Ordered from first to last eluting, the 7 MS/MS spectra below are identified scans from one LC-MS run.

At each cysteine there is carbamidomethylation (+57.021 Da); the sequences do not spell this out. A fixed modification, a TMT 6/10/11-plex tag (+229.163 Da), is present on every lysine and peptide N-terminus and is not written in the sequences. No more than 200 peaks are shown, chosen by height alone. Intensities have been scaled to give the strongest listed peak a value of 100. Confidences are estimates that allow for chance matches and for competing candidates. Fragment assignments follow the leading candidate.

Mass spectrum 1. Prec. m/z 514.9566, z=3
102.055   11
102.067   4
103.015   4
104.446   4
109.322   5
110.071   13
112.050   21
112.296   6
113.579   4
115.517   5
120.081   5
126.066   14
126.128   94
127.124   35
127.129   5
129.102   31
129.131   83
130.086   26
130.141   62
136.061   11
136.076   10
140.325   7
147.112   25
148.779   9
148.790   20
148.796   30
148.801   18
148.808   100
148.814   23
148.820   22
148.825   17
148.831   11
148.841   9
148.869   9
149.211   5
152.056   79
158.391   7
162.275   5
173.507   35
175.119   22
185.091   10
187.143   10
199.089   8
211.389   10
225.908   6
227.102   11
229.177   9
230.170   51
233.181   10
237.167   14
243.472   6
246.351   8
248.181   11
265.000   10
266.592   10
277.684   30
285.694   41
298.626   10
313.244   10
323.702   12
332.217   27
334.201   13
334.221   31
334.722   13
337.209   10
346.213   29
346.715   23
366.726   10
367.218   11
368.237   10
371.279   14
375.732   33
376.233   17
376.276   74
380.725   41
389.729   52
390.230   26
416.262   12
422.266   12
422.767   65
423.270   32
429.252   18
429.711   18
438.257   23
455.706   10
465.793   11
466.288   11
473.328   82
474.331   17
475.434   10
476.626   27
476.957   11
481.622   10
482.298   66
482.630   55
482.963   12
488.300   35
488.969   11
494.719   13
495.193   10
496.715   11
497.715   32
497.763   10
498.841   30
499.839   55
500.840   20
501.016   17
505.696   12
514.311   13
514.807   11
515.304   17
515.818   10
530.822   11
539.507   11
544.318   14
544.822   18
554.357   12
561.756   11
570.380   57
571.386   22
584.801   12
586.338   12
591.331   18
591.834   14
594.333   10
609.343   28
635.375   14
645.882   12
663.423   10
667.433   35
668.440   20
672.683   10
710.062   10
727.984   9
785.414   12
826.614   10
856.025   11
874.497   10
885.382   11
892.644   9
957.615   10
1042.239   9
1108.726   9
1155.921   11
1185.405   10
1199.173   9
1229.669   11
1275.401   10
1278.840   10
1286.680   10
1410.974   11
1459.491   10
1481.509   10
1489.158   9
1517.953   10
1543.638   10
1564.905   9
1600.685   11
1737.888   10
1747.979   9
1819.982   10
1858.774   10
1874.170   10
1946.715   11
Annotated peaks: 376.276: y1; 473.328: y2; 237.167: y2^2; 570.380: y3; 285.694: y3^2; 667.433: y4; 334.221: y4^2; 874.497: y6-17; 554.357: b3-98; 277.684: b3-98^2; 346.213: b4-98^2; 389.729: b5-98^2; 429.711: b5-18^2; 438.257: b6-98^2; 482.298: parent-98^3; 110.071: imm. H; 230.170: intact tag; 126.128: reporter ion; 127.124: reporter ion; 127.129: reporter ion; 129.131: reporter ion; 130.141: reporter ion; 334.722: y4^2 M+1; 346.715: b4-98^2 M+1; 390.230: b5-98^2 M+1; 474.331: y2 M+1; 482.630: parent-98^3 M+1; 482.963: parent-98^3 M+2; 571.386: y3 M+1; 668.440: y4 M+1
Possible sequences:
1. RVS(ph)HSPPPK | confident
Modified residues: phosphorylation on S3 | Calculated mass: 1541.8485 Da | Matched intensity: 36% | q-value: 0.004 | Organism: Homo sapiens | Neutral mass: 1541.848 Da

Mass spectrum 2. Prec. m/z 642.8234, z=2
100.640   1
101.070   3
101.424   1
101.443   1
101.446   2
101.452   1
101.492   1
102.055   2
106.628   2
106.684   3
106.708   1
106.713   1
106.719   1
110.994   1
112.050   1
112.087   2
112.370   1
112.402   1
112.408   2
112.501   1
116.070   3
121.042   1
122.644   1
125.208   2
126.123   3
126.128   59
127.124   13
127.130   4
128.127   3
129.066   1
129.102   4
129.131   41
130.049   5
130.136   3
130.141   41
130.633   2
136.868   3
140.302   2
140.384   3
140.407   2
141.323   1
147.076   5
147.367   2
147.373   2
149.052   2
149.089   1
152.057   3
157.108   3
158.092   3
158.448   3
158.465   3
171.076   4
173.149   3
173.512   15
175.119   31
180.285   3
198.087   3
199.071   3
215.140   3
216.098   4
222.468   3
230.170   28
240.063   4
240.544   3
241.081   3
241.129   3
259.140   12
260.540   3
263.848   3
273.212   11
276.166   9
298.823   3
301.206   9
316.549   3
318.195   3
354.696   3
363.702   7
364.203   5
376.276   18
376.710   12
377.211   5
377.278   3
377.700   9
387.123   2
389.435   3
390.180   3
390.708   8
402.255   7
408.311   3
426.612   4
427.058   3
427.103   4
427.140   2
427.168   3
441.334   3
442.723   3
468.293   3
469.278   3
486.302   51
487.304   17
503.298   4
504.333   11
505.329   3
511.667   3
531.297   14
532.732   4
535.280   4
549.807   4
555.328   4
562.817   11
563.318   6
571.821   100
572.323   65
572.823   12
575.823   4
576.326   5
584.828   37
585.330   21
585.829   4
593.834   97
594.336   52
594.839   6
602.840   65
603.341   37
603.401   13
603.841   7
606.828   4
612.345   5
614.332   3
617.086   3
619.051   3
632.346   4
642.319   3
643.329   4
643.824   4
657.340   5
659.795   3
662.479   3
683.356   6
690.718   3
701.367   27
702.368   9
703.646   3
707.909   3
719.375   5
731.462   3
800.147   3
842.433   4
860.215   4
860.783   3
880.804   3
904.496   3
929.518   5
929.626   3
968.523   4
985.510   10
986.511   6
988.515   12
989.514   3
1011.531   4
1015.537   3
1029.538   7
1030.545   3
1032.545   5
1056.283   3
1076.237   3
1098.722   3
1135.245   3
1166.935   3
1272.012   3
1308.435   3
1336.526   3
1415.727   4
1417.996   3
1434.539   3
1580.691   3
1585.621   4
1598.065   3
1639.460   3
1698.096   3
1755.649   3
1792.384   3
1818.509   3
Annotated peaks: 175.119: y1; 276.166: y2; 486.302: y4; 301.206: b1; 402.255: b2; 531.297: b3; 632.346: b4; 157.108: y1-18; 158.092: y1-17; 259.140: y2-17; 468.293: y4-18; 469.278: y4-17; 555.328: y5-98; 614.332: b4-18; 701.367: b5-98; 273.212: a1; 503.298: a3; 593.834: parent-98^2; 102.055: imm. E; 112.087: imm. R-17; 230.170: intact tag; 126.123: reporter ion; 126.128: reporter ion; 127.124: reporter ion; 127.130: reporter ion; 128.127: reporter ion; 129.131: reporter ion; 130.136: reporter ion; 130.141: reporter ion; 487.304: y4 M+1; 594.336: parent-98^2 M+1; 594.839: parent-98^2 M+2; 702.368: b5-98 M+1
Possible sequences:
1. ATETS(ph)PLTR | confident
Modified residues: phosphorylation on S5 | Calculated mass: 1283.6325 Da | Matched intensity: 40% | Organism: Homo sapiens | Neutral mass: 1283.632 Da

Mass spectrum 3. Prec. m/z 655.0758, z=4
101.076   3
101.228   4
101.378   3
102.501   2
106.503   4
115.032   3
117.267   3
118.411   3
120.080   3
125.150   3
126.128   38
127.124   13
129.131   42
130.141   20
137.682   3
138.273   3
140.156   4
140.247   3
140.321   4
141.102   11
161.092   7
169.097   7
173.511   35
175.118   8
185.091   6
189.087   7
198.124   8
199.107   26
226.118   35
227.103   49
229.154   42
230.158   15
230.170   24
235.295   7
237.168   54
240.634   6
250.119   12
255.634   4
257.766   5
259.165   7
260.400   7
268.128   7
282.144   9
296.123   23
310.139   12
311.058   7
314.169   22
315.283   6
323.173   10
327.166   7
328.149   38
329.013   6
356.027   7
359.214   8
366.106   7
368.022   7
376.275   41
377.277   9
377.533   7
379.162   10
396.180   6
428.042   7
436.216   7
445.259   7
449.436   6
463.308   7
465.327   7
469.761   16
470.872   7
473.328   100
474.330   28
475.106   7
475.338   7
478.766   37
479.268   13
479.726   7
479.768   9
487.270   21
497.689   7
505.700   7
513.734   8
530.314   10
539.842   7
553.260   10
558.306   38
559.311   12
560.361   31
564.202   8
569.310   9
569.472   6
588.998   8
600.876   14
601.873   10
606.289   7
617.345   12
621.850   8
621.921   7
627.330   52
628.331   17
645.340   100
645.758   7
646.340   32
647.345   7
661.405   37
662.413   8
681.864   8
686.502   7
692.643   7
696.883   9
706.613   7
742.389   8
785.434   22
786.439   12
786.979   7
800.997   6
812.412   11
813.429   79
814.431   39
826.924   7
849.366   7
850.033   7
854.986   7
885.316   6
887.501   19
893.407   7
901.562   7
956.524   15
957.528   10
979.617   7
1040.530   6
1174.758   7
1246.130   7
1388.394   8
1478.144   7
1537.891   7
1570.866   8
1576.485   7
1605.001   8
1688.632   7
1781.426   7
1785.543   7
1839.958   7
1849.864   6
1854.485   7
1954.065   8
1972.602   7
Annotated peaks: 376.275: y1; 473.328: y2; 237.168: y2^2; 560.361: y3; 661.405: y4; 887.501: y6; 359.214: b1; 487.270: b3; 558.306: b4; 645.340: b5; 742.389: b6; 813.429: b7; 956.524: y7-98; 478.766: y7-98^2; 627.330: b5-18; 530.314: a4; 617.345: a5; 785.434: a7; 141.102: int(PA-28); 161.092: int(TS-28); 169.097: int(PA); 185.091: int(SP); 189.087: int(TS); 198.124: int(PQ-28); 199.107: int(TP); 226.118: int(PQ); 227.103: int(PE); 310.139: int(PET-18); 323.173: int(PQP); 327.166: int(TPQ); 328.149: int(PET); 366.106: int(PTS(ph)); 553.260: int(PETPQ); 230.170: intact tag; 126.128: reporter ion; 127.124: reporter ion; 129.131: reporter ion; 130.141: reporter ion; 377.277: y1 M+1; 474.330: y2 M+1; 475.338: y2 M+2; 479.268: y7-98^2 M+1; 479.768: y7-98^2 M+2; 559.311: b4 M+1; 628.331: b5-18 M+1; 646.340: b5 M+1; 647.345: b5 M+2; 662.413: y4 M+1; 786.439: a7 M+1; 814.431: b7 M+1; 957.528: y7-98 M+1
Possible sequences:
1. EGAASPAPETPQPTS(ph)PETSPK | probable
2. EGAASPAPET(ph)PQPTSPETSPK | unlikely
Modified residues: phosphorylation on S15 | Calculated mass: 2616.2726 Da | Matched intensity: 63% | Organism: Homo sapiens | Neutral mass: 2616.274 Da

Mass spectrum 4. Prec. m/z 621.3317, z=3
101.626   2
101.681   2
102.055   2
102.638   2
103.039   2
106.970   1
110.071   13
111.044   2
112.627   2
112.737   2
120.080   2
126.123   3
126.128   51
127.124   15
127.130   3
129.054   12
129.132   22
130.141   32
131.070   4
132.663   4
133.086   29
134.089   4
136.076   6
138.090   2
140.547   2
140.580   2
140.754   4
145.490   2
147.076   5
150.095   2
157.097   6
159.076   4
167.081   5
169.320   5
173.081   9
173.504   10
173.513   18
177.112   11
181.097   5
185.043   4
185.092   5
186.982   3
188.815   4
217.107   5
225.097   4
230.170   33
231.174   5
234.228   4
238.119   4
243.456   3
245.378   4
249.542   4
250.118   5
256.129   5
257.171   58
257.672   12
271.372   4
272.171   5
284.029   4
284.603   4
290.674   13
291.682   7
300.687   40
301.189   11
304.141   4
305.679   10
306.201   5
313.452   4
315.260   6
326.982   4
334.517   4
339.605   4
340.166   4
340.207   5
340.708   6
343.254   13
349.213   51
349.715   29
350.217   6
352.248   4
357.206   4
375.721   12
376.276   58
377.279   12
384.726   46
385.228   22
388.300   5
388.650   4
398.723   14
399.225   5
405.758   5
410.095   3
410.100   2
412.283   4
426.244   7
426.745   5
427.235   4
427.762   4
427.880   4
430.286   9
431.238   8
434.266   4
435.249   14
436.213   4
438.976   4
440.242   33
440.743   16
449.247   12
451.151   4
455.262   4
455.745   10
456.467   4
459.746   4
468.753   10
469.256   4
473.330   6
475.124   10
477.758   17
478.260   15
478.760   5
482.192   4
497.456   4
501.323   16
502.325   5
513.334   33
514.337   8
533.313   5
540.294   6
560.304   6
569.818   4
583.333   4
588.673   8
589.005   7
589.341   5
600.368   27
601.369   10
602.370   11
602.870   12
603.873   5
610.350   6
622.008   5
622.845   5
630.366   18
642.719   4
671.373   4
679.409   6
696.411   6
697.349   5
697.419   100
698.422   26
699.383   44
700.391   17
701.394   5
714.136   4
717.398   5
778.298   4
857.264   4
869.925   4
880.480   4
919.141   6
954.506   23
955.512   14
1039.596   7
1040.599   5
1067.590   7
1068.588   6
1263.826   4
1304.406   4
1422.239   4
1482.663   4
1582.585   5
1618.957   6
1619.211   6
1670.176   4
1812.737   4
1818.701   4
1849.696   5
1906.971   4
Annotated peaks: 376.276: y1; 513.334: y2; 257.171: y2^2; 600.368: y3; 300.687: y3^2; 697.419: y4; 349.213: y4^2; 405.758: y5^2; 434.266: y6^2; 533.313: y8^2; 343.254: b1; 430.286: b2; 501.323: b3; 630.366: b4; 291.682: y3-18^2; 679.409: y4-18; 340.207: y4-18^2; 699.383: b5-98; 954.506: b8-98; 1067.590: b9-98; 315.260: a1; 473.330: a3; 602.370: a4; 588.673: parent-98^3; 157.097: int(PS-28); 159.076: int(SA); 167.081: int(PS-18); 185.092: int(PS); 225.097: int(SH); 238.119: int(PTG-18); 256.129: int(PTG); 102.055: imm. E; 110.071: imm. H; 230.170: intact tag; 126.123: reporter ion; 126.128: reporter ion; 127.124: reporter ion; 127.130: reporter ion; 129.132: reporter ion; 130.141: reporter ion; 231.174: intact tag M+1; 257.672: y2^2 M+1; 301.189: y3^2 M+1; 349.715: y4^2 M+1; 350.217: y4^2 M+2; 377.279: y1 M+1; 502.325: b3 M+1; 514.337: y2 M+1; 589.005: parent-98^3 M+1; 589.341: parent-98^3 M+2; 601.369: y3 M+1; 698.422: y4 M+1; 700.391: b5-98 M+1; 701.394: b5-98 M+2; 955.512: b8-98 M+1; 1068.588: b9-98 M+1
Possible sequences:
1. ISAES(ph)PTGLPSHK | probable
Modified residues: phosphorylation on S5 | Calculated mass: 1860.9752 Da | Matched intensity: 55% | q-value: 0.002 | Organism: Homo sapiens | Neutral mass: 1860.973 Da

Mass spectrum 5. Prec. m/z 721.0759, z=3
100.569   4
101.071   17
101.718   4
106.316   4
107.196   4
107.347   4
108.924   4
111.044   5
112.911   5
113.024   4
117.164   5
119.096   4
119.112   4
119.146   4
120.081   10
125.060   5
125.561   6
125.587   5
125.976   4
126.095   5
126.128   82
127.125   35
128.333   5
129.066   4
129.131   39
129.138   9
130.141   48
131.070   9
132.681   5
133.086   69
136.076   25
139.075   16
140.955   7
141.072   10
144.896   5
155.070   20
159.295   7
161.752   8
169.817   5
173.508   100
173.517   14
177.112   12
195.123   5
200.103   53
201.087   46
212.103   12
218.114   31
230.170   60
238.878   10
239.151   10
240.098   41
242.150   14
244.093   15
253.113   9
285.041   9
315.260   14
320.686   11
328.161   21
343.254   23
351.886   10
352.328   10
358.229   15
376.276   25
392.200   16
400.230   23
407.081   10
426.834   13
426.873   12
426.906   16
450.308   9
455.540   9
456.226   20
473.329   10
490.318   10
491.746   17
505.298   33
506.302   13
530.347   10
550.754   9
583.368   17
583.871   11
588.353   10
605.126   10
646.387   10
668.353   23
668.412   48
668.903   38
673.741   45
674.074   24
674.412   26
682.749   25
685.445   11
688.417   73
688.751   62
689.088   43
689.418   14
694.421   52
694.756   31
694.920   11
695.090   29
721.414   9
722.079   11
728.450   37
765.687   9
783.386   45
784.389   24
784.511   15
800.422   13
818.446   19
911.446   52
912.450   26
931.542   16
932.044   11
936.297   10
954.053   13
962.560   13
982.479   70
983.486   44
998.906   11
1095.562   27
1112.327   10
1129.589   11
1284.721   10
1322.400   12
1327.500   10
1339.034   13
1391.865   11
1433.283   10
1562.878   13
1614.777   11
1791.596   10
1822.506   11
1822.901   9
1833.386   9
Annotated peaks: 376.276: y1; 473.329: y2; 530.347: y3; 728.450: y5; 343.254: b1; 685.445: b5; 784.511: b6; 583.368: b9^2; 315.260: a1; 688.417: parent-98^3; 101.071: imm. Q; 230.170: intact tag; 126.128: reporter ion; 127.125: reporter ion; 129.131: reporter ion; 129.138: reporter ion; 130.141: reporter ion; 583.871: b9^2 M+1; 688.751: parent-98^3 M+1; 689.088: parent-98^3 M+2; 689.418: parent-98^3 M+3
Possible sequences:
1. LIGTAVPQRTS(ph)PTGPK | probable
Modified residues: phosphorylation on S11 | Calculated mass: 2160.2073 Da | Matched intensity: 26% | Organism: Homo sapiens | Neutral mass: 2160.206 Da

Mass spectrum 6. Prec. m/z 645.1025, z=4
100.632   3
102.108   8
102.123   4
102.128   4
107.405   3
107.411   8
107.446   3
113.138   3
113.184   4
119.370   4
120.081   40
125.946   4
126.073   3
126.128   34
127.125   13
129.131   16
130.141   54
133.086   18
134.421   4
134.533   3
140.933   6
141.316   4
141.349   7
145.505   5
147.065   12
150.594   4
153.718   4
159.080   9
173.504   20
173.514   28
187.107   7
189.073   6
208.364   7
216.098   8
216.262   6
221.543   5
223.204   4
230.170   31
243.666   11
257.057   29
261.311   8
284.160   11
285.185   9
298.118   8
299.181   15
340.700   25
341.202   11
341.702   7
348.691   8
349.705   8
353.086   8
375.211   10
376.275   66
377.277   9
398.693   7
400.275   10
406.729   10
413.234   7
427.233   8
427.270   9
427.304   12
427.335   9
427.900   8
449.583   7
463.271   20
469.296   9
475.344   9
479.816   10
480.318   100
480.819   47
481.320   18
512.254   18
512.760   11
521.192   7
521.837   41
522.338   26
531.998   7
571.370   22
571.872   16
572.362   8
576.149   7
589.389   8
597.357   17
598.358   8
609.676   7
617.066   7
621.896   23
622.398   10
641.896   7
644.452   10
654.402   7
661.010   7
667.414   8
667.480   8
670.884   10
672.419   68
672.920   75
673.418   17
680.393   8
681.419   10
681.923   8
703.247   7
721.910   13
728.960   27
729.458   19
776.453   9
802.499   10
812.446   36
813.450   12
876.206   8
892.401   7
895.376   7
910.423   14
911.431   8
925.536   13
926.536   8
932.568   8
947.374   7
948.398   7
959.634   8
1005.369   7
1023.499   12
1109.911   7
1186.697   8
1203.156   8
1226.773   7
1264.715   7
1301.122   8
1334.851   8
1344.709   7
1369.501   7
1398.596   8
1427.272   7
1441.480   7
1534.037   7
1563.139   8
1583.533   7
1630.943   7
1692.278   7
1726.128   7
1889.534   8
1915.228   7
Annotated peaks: 376.275: y1; 959.634: y4; 480.318: y4^2; 670.884: y7^2; 400.275: b2; 910.423: b6; 1023.499: b7; 521.837: y5-98^2; 571.370: y6-98^2; 621.896: y7-98^2; 672.419: y8-98^2; 728.960: y9-98^2; 469.296: b3-98; 597.357: b4-98; 812.446: b6-98; 925.536: b7-98; 230.170: intact tag; 126.128: reporter ion; 127.125: reporter ion; 129.131: reporter ion; 130.141: reporter ion; 377.277: y1 M+1; 480.819: y4^2 M+1; 481.320: y4^2 M+2; 522.338: y5-98^2 M+1; 571.872: y6-98^2 M+1; 598.358: b4-98 M+1; 622.398: y7-98^2 M+1; 672.920: y8-98^2 M+1; 673.418: y8-98^2 M+2; 729.458: y9-98^2 M+1; 813.450: b6-98 M+1; 911.431: b6 M+1; 926.536: b7-98 M+1
Possible sequences:
1. GIS(ph)QTNLITTVT(ph)PEKK | confident
Modified residues: phosphorylation on S3 and phosphorylation on T12 | Calculated mass: 2576.3836 Da | Matched intensity: 49% | Organism: Homo sapiens | Neutral mass: 2576.381 Da

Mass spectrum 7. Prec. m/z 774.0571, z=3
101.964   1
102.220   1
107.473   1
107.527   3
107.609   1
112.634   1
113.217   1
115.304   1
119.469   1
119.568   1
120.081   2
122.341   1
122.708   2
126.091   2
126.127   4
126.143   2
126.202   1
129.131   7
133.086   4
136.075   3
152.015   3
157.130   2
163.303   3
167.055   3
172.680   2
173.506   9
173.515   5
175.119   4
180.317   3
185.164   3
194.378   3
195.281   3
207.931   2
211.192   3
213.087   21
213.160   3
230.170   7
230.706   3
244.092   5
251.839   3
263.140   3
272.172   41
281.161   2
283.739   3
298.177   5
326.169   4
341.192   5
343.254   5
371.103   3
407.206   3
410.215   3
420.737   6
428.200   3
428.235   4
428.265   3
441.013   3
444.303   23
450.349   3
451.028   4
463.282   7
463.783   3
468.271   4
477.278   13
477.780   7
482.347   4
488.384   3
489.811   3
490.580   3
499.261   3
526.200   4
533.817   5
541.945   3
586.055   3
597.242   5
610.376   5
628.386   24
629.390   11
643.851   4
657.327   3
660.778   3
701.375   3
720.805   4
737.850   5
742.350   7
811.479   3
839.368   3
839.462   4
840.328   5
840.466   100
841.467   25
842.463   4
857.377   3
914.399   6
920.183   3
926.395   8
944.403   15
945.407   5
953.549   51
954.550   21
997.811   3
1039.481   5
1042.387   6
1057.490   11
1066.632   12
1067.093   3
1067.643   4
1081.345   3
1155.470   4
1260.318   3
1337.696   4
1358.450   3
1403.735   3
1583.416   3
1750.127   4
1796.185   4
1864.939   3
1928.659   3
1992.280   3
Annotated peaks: 175.119: y1; 272.172: y2; 526.200: y4; 597.242: y5; 840.328: y7; 1042.387: y9; 1155.470: y10; 343.254: b1; 444.303: b2; 628.386: b4; 840.466: b6; 953.549: b7; 1066.632: b8; 341.192: y3-98; 499.261: y5-98; 742.350: y7-98; 857.377: y8-98; 944.403: y9-98; 1057.490: y10-98; 610.376: b4-18; 185.164: int(IV-28); 213.087: int(PD); 213.160: int(IV); 244.092: int(NE); 326.169: int(PDI); 230.170: intact tag; 126.127: reporter ion; 129.131: reporter ion; 629.390: b4 M+1; 841.467: b6 M+1; 842.463: b6 M+2; 945.407: y9-98 M+1; 954.550: b7 M+1; 1067.643: b8 M+1
Possible sequences:
1. LTPSPDIIVLSDNEASS(ph)PR | confident
Modified residues: phosphorylation on S17 | Calculated mass: 2319.1562 Da | Matched intensity: 62% | Organism: Homo sapiens | Neutral mass: 2319.149 Da

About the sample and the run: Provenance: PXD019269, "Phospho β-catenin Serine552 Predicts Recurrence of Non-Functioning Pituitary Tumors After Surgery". The sample was taken from Homo sapiens. Digestion enzyme: trypsin. Instrument: LTQ Orbitrap (fragmentation by HCD).